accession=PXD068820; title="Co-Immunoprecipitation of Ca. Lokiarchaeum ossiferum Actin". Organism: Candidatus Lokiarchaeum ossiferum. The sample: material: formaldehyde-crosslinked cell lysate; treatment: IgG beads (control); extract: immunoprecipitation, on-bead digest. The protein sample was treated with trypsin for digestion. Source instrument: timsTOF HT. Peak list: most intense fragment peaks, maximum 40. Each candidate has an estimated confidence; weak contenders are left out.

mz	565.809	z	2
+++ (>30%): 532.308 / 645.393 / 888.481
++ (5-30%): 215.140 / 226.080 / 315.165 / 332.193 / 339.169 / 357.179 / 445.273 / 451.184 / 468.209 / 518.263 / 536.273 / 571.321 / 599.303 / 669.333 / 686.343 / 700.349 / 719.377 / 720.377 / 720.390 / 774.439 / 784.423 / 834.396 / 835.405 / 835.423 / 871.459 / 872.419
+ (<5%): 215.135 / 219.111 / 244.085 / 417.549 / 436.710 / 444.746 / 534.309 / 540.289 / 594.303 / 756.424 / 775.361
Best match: ELNEISLNAK
Estimated confidence: firm, 99%
Modifications: none
Molecular formula: C48H83N13O18
Intensity explained: 66%
Backbone bonds with an ion: 6 of 9
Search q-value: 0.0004
From protein: Aminopeptidase (NEF87_002582, A0ABY6HVA7)
Protein positions: 32-41
Organism: Candidatus Lokiarchaeum
Measured neutral mass: 1129.603 Da
Order taken from the database: E1-L2, N8-K10
Peak annotations: 532.308 y5; 888.481 y8; 645.393 y6; 774.439 y7; 468.209 b4-H2O; 332.193 y3; 445.273 y4; 357.179 b3; 315.165 y3-NH3; 686.343 b6; 871.459 y8-NH3; 215.140 a2; 339.169 b3-H2O; 599.303 b5; 756.424 y7-H2O; 444.746 y8^2+